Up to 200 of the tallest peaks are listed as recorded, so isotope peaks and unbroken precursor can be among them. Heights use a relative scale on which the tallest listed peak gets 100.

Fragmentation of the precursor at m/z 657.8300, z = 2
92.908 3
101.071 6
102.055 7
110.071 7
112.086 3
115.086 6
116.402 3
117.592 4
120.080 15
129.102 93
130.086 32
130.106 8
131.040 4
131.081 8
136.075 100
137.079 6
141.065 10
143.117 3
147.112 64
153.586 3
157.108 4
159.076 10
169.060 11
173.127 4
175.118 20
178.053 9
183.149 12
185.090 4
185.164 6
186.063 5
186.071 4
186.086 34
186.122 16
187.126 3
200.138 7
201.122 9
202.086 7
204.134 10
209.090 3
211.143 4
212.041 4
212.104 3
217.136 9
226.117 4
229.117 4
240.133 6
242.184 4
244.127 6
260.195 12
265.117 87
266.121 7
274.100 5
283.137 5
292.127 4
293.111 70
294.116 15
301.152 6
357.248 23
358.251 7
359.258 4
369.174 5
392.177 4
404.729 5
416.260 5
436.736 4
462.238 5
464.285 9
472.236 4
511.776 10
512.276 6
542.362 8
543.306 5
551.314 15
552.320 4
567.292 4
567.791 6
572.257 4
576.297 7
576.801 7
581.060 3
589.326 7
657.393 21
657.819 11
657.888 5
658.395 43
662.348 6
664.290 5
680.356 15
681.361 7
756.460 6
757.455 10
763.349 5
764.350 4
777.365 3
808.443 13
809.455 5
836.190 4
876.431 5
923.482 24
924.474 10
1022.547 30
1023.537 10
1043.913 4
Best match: YEVDKESGFLK 99%
Precursor error: -3.7 ppm
Explained intensity: 60%
Bonds covered: 9 of 10
Source protein: inorganic diphosphatase (ppa, A0A0K2GBL8)
Location: 49-59
Protein's organism: Nitrospira moscoviensis
Observed mass: 1313.645 Da
Assigned peaks:
* 102.055 = immonium E
* 120.080 = immonium F
* 129.102 = y1-H2O
* 130.086 = y1-NH3
* 130.106 = y1-H2O 13C
* 136.075 = immonium Y
* 137.079 = immonium Y 13C
* 147.112 = y1
* 201.122 = internal EV-CO
* 229.117 = internal EV
* 242.184 = y2-H2O
* 244.127 = internal DK
* 260.195 = y2
* 265.117 = a2
* 266.121 = a2 13C
* 274.100 = internal ESG
* 292.127 = internal SGF
* 293.111 = b2
* 294.116 = b2 13C
* 392.177 = b3
* 404.729 = y7++
* 462.238 = y8++
* 464.285 = y4
* 472.236 = internal EVDK
* 511.776 = y9++
* 512.276 = y9++ 13C
* 551.314 = y5
* 552.320 = y5 13C
* 567.292 = y10-H2O++
* 567.791 = y10-NH3++
* 576.297 = y10++
* 576.801 = y10++ 13C
* 662.348 = y6-H2O
* 680.356 = y6
* 681.361 = y6 13C
* 808.443 = y7
* 923.482 = y8
* 1022.547 = y9
Likely also present: ANVEAKEDQILVDGKPIK, 3+, precursor 656.36. Ions: b2 186.086, y3 357.248, y5 542.362, y6 657.393, y7 756.460

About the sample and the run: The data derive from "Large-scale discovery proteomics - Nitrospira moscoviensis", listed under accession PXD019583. Organism(s): Nitrospira moscoviensis. The sample: run type: fraction series; strain: M-1; genome: NZ_CP011801.1; material: cells; medium: NOB mineral salts medium with nitrite; setting: membrane bioreactor, steady state; extract: soluble protein fraction, high pH reversed-phase fractionated; fraction: high pH fraction 3. Peptides were generated by digestion with trypsin. The instrument was Q Exactive.